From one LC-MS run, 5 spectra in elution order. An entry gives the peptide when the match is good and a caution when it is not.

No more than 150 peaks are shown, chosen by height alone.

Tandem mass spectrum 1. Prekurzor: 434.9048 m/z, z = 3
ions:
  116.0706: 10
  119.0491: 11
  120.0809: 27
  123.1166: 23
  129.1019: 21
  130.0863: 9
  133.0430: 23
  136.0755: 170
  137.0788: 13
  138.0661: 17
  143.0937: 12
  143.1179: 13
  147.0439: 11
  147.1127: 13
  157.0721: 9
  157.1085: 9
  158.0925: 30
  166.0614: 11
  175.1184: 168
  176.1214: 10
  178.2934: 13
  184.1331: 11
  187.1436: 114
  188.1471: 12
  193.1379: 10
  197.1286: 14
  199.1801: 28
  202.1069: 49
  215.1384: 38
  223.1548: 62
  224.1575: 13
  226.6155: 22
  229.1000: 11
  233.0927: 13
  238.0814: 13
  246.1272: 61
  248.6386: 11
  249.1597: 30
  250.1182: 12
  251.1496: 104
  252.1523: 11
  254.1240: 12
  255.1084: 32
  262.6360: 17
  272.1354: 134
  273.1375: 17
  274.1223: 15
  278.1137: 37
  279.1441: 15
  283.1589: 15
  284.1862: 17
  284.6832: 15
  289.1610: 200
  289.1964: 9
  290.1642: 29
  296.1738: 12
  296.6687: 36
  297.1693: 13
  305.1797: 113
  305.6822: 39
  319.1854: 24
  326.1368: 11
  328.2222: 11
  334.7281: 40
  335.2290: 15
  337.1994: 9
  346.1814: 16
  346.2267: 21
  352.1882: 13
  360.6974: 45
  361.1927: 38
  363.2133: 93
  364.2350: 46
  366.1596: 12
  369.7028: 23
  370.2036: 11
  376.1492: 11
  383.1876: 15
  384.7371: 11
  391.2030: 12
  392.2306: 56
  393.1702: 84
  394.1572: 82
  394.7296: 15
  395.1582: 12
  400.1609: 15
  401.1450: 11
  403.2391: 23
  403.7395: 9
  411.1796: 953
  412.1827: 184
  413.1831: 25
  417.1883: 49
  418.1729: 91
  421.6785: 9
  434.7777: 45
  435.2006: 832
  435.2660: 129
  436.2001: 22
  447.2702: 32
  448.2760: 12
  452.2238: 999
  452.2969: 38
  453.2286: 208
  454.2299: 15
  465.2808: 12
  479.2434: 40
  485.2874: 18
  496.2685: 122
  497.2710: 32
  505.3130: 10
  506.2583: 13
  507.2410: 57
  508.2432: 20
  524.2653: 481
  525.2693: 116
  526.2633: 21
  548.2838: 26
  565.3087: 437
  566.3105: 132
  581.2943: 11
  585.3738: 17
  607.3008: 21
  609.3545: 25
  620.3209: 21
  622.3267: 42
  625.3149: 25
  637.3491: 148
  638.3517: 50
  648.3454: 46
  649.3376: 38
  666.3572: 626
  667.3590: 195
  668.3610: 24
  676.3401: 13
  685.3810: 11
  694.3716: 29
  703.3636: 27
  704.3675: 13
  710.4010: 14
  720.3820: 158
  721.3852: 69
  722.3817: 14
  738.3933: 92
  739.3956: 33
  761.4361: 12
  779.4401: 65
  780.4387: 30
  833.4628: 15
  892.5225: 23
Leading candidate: C(+57.02)LHIITLYNR
Assignment confidence: 0.99
Formula: C58H95N17O15S | Backbone bonds with an ion: 8 of 9
Ions assigned: [(133.0430, "a1"), (136.0755, "Y immonium"), (137.0788, "Y immonium iso1"), (157.1085, "y1-H2O"), (158.0925, "y1-NH3"), (175.1184, "y1"), (176.1214, "y1 iso1"), (187.1436, "IT-CO internal"), (188.1471, "IT-CO internal iso1"), (197.1286, "IT-H2O internal"), (215.1384, "IT internal"), (223.1548, "LH-CO internal"), (224.1575, "LH-CO internal iso1"), (226.6155, "y3^2+"), (246.1272, "a2"), (250.1182, "YN-CO internal"), (251.1496, "LH internal"), (252.1523, "LH internal iso1"), (262.6360, "b4^2+"), (272.1354, "y2-NH3"), (273.1375, "y2-NH3 iso1"), (274.1223, "b2"), (278.1137, "YN internal"), (283.1589, "y4^2+"), (289.1610, "y2"), (290.1642, "y2 iso1"), (328.2222, "IIT internal"), (360.6974, "b6-H2O^2+"), (364.2350, "LHI internal"), (369.7028, "b6^2+"), (370.2036, "b6^2+ iso1"), (383.1876, "a3"), (393.1702, "b3-H2O"), (411.1796, "b3"), (412.1827, "b3 iso1"), (413.1831, "b3 iso2"), (452.2238, "y3"), (453.2286, "y3 iso1"), (454.2299, "y3 iso2"), (465.2808, "HIIT internal"), (496.2685, "a4"), (497.2710, "a4 iso1"), (506.2583, "b4-H2O"), (524.2653, "b4"), (525.2693, "b4 iso1"), (548.2838, "y4-NH3"), (565.3087, "y4"), (566.3105, "y4 iso1"), (609.3545, "a5"), (637.3491, "b5"), (638.3517, "b5 iso1"), (648.3454, "y5-H2O"), (649.3376, "y5-NH3"), (666.3572, "y5"), (667.3590, "y5 iso1"), (668.3610, "y5 iso2"), (710.4010, "a6"), (720.3820, "b6-H2O"), (721.3852, "b6-H2O iso1"), (738.3933, "b6"), (739.3956, "b6 iso1"), (761.4361, "y6-H2O"), (779.4401, "y6"), (780.4387, "y6 iso1"), (833.4628, "b7-H2O"), (892.5225, "y7")]

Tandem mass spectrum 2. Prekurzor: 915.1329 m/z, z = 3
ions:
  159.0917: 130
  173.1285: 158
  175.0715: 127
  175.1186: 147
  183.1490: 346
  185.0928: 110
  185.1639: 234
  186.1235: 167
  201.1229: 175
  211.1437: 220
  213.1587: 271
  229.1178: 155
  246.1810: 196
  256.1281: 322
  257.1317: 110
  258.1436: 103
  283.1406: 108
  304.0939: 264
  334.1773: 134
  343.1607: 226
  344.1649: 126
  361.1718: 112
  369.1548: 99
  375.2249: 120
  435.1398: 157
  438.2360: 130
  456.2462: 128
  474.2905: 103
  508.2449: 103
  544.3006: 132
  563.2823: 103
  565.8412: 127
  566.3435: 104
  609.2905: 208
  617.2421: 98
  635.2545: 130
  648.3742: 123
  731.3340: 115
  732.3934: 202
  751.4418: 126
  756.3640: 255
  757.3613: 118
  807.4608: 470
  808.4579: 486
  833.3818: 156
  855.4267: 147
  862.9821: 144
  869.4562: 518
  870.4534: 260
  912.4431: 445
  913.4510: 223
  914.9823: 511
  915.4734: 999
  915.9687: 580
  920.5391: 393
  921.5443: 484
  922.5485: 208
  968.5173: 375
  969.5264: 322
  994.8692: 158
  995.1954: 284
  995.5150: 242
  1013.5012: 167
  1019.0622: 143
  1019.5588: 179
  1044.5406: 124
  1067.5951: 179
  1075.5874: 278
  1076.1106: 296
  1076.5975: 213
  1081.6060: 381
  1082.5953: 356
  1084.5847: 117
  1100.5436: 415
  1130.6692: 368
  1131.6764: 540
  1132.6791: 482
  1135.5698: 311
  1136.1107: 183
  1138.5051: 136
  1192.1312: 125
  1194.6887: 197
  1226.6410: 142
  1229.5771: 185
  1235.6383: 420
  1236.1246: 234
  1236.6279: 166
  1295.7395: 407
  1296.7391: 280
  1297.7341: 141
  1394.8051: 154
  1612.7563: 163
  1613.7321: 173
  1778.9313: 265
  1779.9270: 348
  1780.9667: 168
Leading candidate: SSVSFSWGKPAYDGGSPIIGYLVEVK
Assignment confidence: 0.40
Ions assigned: [(159.0917, "W immonium"), (175.0715, "b2"), (246.1810, "y2"), (256.1281, "b3-H2O"), (257.1317, "b3-H2O iso1"), (334.1773, "VSF internal"), (343.1607, "b4-H2O"), (361.1718, "b4"), (375.2249, "y3"), (474.2905, "y4"), (508.2449, "b5"), (565.8412, "y10^2+"), (566.3435, "y10^2+ iso1"), (807.4608, "y7"), (808.4579, "y7 iso1"), (912.4431, "b18^2+"), (920.5391, "y8"), (1130.6692, "y10"), (1135.5698, "b22^2+"), (1192.1312, "y22^2+"), (1226.6410, "y23-H2O^2+"), (1235.6383, "y23^2+"), (1613.7321, "b16")]

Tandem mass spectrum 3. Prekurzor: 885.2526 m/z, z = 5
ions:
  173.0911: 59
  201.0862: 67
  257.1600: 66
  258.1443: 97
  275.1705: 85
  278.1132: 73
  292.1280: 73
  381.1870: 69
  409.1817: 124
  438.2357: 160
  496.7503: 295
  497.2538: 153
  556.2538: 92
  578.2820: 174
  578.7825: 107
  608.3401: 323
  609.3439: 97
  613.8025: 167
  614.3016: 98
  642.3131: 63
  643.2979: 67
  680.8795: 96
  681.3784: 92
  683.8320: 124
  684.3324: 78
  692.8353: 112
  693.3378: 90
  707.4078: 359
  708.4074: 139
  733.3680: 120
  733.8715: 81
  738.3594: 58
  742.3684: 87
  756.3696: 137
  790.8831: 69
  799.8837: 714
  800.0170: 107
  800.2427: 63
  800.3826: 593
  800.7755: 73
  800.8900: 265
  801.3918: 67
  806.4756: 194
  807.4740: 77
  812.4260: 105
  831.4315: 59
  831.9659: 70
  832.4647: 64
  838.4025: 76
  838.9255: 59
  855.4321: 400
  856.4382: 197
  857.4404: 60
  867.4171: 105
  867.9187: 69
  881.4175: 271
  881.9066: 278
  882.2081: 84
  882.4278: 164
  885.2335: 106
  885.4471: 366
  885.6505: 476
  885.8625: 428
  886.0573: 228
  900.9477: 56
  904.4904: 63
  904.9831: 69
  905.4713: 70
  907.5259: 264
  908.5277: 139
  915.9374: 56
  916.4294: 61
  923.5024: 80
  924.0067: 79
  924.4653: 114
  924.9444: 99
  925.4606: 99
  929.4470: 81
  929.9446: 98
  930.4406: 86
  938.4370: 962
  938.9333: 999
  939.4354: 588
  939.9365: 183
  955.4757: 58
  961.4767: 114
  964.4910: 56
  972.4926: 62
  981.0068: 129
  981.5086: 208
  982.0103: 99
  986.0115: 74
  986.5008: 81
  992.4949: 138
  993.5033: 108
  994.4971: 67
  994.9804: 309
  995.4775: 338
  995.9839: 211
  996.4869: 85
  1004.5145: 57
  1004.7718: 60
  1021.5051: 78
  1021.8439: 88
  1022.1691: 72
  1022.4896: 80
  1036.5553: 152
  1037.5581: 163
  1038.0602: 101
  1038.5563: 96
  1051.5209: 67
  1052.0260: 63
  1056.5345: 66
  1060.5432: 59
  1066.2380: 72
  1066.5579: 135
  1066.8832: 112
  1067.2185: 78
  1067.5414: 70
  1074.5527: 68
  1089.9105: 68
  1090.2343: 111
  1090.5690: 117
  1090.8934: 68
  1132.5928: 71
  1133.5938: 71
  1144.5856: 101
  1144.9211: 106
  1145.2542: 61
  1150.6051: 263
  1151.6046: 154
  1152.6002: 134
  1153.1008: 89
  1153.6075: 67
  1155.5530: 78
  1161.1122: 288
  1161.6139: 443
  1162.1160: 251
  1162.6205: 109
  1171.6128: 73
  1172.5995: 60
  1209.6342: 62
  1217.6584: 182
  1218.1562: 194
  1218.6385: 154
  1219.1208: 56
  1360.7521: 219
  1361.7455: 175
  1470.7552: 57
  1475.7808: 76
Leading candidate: AEAHFSLVHYAGTVDYNIIGW(+3.99)LDKNKDPLNETVVGLYQK
Assignment confidence: 0.85
Formula: C202H305N51O61 | Backbone bonds with an ion: 30 of 38 | Species: Mus musculus
Ions assigned: [(173.0911, "a2"), (201.0862, "b2"), (257.1600, "y2-H2O"), (258.1443, "y2-NH3"), (275.1705, "y2"), (278.1132, "YN internal"), (292.1280, "YQ internal"), (381.1870, "a4"), (409.1817, "b4"), (438.2357, "y3"), (496.7503, "b9^2+"), (497.2538, "b9^2+ iso1"), (556.2538, "b5"), (578.2820, "b10^2+"), (578.7825, "b10^2+ iso1"), (608.3401, "y5"), (609.3439, "y5 iso1"), (613.8025, "b11^2+"), (614.3016, "b11^2+ iso1"), (642.3131, "b12^2+"), (680.8795, "y12^2+"), (681.3784, "y12^2+ iso1"), (683.8320, "b13-H2O^2+"), (684.3324, "b13-H2O^2+ iso1"), (692.8353, "b13^2+"), (693.3378, "b13^2+ iso1"), (707.4078, "y6"), (708.4074, "y6 iso1"), (733.3680, "b14-H2O^2+"), (733.8715, "b14-H2O^2+ iso1"), (738.3594, "b7-H2O"), (742.3684, "b14^2+"), (756.3696, "b7"), (790.8831, "b15-H2O^2+"), (799.8837, "b15^2+"), (800.3826, "b15^2+ iso1"), (800.8900, "b15^2+ iso2"), (801.3918, "b15^2+ iso3"), (806.4756, "y7"), (807.4740, "y7 iso1"), (855.4321, "b8"), (856.4382, "b8 iso1"), (857.4404, "b8 iso2"), (881.4175, "b16^2+"), (907.5259, "y8"), (908.5277, "y8 iso1"), (923.5024, "y16^2+"), (924.0067, "y16^2+ iso1"), (929.4470, "b17-H2O^2+"), (929.9446, "b17-H2O^2+ iso1"), (930.4406, "b17-H2O^2+ iso2"), (938.4370, "b17^2+"), (938.9333, "b17^2+ iso1"), (939.4354, "b17^2+ iso2"), (939.9365, "b17^2+ iso3"), (972.4926, "y17-NH3^2+"), (981.0068, "y17^2+"), (981.5086, "y17^2+ iso1"), (982.0103, "y17^2+ iso2"), (992.4949, "b9"), (993.5033, "b9 iso1"), (994.9804, "b18^2+"), (995.4775, "b18^2+ iso1"), (995.9839, "b18^2+ iso2"), (996.4869, "b18^2+ iso3"), (1021.5051, "b27^3+"), (1021.8439, "b27^3+ iso1"), (1036.5553, "y9"), (1037.5581, "y18^2+"), (1038.0602, "y18^2+ iso1"), (1038.5563, "y18^2+ iso2"), (1051.5209, "b19^2+"), (1052.0260, "b19^2+ iso1"), (1066.2380, "y28^3+"), (1089.9105, "y29^3+"), (1132.5928, "y19^2+"), (1133.5938, "y10-NH3"), (1150.6051, "y10"), (1151.6046, "y10 iso1"), (1152.6002, "y10 iso2"), (1153.6075, "y10 iso3"), (1155.5530, "b10"), (1161.1122, "y20^2+"), (1161.6139, "y20^2+ iso1"), (1162.1160, "y20^2+ iso2"), (1162.6205, "y20^2+ iso3"), (1172.5995, "b31^3+"), (1217.6584, "y21^2+"), (1218.1562, "y21^2+ iso1"), (1360.7521, "y12"), (1361.7455, "y12 iso1"), (1475.7808, "y13")]

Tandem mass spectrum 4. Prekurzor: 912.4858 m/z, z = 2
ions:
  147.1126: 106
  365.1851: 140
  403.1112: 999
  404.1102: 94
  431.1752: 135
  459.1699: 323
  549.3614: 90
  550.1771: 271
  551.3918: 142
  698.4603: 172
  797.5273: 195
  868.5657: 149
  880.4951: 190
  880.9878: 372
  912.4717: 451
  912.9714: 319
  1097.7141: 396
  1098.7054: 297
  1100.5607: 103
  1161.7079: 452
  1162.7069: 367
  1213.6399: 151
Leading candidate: C(+39.99)VC(+57.02)FLPVKLIFVAM(+15.99)K
Assignment confidence: 0.75
Ions assigned: [(147.1126, "y1"), (365.1851, "y3"), (403.1112, "b3"), (550.1771, "b4"), (551.3918, "PVKLI internal"), (698.4603, "PVKLIF internal"), (1097.7141, "y10-CH4SO"), (1100.5607, "b9"), (1161.7079, "y10"), (1162.7069, "y10 iso1"), (1213.6399, "b10")]

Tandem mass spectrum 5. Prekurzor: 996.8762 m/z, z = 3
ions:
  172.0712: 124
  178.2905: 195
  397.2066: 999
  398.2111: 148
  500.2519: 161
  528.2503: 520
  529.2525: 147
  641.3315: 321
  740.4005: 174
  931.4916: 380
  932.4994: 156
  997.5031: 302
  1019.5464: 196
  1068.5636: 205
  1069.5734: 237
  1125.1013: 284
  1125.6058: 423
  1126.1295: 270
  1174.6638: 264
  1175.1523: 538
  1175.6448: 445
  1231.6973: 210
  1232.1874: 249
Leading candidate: LLGN(-17.03)M(+15.99)IVIVLGHHLGKDFTPAAQAAFQK
Assignment confidence: 0.35
Ions assigned: [(500.2519, "a5"), (528.2503, "b5"), (529.2525, "b5 iso1"), (641.3315, "b6"), (740.4005, "b7"), (931.4916, "y9"), (932.4994, "y9 iso1"), (1068.5636, "y20^2+"), (1069.5734, "b20-NH3^2+"), (1125.1013, "y21^2+"), (1125.6058, "y21^2+ iso1"), (1174.6638, "y22^2+")]

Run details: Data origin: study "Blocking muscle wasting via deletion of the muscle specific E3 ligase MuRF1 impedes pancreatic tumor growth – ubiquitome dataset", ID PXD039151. Sample: Mus musculus. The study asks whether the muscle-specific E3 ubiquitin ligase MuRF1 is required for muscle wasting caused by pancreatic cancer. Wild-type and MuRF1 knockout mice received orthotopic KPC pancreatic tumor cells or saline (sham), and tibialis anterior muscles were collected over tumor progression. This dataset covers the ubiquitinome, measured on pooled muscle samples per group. Conditions of this sample: material: tibialis anterior muscle (pooled); extract: diGly (K-ε-GG) ubiquitin remnant peptide enrichment. Peptides were generated by digestion with trypsin. The instrument was Orbitrap Fusion Lumos, and the fragmentation method was HCD.